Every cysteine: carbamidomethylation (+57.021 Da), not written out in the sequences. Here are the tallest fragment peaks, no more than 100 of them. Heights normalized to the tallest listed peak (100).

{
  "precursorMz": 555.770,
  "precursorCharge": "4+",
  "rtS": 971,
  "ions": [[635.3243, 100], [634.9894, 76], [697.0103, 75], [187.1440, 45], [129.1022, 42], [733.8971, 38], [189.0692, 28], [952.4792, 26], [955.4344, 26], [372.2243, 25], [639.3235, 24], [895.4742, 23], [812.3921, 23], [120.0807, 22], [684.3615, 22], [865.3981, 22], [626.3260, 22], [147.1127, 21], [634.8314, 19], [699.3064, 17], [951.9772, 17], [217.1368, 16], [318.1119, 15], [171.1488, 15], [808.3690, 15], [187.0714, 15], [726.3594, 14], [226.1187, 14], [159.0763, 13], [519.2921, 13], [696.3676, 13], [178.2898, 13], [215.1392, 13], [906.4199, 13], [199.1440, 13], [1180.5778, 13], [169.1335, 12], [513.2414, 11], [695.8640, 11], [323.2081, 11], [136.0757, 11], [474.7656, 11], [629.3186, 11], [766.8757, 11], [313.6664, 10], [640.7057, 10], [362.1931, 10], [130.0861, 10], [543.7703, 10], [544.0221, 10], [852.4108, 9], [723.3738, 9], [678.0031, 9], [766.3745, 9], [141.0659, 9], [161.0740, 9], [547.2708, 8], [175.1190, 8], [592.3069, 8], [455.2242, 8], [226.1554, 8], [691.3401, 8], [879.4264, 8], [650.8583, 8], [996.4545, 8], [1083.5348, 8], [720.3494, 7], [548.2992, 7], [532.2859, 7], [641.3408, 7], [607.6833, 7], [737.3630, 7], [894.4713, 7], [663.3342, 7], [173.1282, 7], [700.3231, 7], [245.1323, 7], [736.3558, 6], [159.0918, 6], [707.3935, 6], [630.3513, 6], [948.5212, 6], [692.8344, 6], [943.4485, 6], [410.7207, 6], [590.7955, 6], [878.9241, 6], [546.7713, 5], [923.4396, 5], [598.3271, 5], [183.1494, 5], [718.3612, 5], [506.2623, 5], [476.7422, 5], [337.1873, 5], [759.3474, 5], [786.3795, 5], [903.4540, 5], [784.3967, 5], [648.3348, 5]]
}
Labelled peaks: 120.0807: imm. F | 129.1022: y1-H2O | 130.0861: y1-NH3 | 147.1127: y1 | 161.0740: a2 | 189.0692: b2 | 318.1119: b3 | 323.2081: int PPK | 372.2243: y3 | 513.2414: int PSGRD | 519.2921: y4 | 590.7955: y9++ | 626.3260: int PSGRDL | 634.9894: y16+++ | 635.3243: y16+++ isotope | 639.3235: y10++ | 648.3348: y5 | 678.0031: y17+++ | 695.8640: y11++ | 696.3676: y11++ isotope | 697.0103: y18+++ | 759.3474: int PPKFCE | 808.3690: y6 | 903.4540: y15++ | 951.9772: y16++ | 952.4792: y16++ isotope | 955.4344: y7 | 1083.5348: y8 | 1180.5778: y9
Best match: MGEPSGRDLPPKFCEFPQK
Certainty: 0.99
Also possible: none
Mods: only the fixed ones
Molecular formula: C98H150N26O29S2
Calculated monoisotopic mass: 2219.0503 Da
Cleavages seen: 14 of 18
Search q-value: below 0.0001
Neutral mass: 2219.051 Da

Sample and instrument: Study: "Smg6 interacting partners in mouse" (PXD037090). Species of origin: Mus musculus. Recorded for this sample: material: chromatoid body from testis; genotype: control (Smg6 floxed, Ngn3-Cre negative); extract: DDX4 immunoprecipitation (chromatoid body isolation). Digestion enzyme: trypsin. The spectra come from LTQ Orbitrap Elite, and fragmentation was by HCD.